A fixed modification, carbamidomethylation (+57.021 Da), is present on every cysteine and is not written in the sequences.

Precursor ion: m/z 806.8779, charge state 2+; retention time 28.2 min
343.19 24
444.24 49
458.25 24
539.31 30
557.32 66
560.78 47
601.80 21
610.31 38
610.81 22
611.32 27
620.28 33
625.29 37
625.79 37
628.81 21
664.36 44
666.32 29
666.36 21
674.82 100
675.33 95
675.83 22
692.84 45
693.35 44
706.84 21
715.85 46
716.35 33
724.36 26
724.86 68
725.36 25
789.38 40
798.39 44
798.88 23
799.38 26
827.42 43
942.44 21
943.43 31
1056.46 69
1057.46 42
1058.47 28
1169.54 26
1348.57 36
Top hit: EVTNLNDYRENVF - secure, 99%
PTMs: none; Elemental formula: C70H105N19O25; Calculated mass: 1611.7529 Da; Precursor error: -7.2 ppm; Explained intensity: 39%; Species: Homo sapiens
Fragment assignments:
343.19 24 ?
444.24 49 b4
458.25 24 ?
539.31 30 b5-H2O
557.32 66 b5
560.78 47 ?
601.80 21 ?
610.31 38 ?
610.81 22 ?
611.32 27 ?
620.28 33 ?
625.29 37 ?
625.79 37 ?
628.81 21 ?
664.36 44 y5
666.32 29 ?
666.36 21 ?
674.82 100 b11^2
675.33 95 ?
675.83 22 ?
692.84 45 y11^2
693.35 44 ?
706.84 21 ?
715.85 46 ?
716.35 33 ?
724.36 26 b12^2
724.86 68 ?
725.36 25 ?
789.38 40 ?
798.39 44 ?
798.88 23 ?
799.38 26 ?
827.42 43 y6
942.44 21 y7
943.43 31 ?
1056.46 69 y8
1057.46 42 y8 M+1
1058.47 28 ?
1169.54 26 y9
1348.57 36 b11

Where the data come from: Biological source: Homo sapiens. Experimental condition: material: neural retina; clinical group: healthy (no visual impairment). The enzyme used for digestion was chymotrypsin. The mass spectrometer used for acquisition was timsTOF Pro 2. Fragment m/z values are accurate only to about 0.5.